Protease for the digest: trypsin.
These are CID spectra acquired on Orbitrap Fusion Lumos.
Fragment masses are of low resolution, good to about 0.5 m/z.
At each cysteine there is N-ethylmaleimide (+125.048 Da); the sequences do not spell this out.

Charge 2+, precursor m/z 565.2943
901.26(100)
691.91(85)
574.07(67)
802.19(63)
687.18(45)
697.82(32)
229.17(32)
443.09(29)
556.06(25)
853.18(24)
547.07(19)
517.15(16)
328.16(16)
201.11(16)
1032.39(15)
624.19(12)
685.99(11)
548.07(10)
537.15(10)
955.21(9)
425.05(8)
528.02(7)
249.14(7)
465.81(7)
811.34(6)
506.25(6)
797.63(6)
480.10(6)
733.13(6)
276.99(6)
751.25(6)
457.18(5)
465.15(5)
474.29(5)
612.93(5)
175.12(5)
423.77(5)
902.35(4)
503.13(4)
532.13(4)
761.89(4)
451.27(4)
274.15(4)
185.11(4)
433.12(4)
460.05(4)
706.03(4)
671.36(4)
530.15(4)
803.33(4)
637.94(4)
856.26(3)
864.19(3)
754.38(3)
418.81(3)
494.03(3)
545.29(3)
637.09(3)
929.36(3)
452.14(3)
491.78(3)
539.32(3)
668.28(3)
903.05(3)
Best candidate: TLLDMIMHR (moderate)
Observed mass: 1128.574 Da
Peak annotations:
| m/z | ion |
|---|---|
| 574.07 | b5 |
| 802.19 | y6 |
| 687.18 | y5 |
| 443.09 | y3 or b4 |
| 328.16 | b3 |
| 955.21 | b8 |
| 803.33 | y6 iso1 |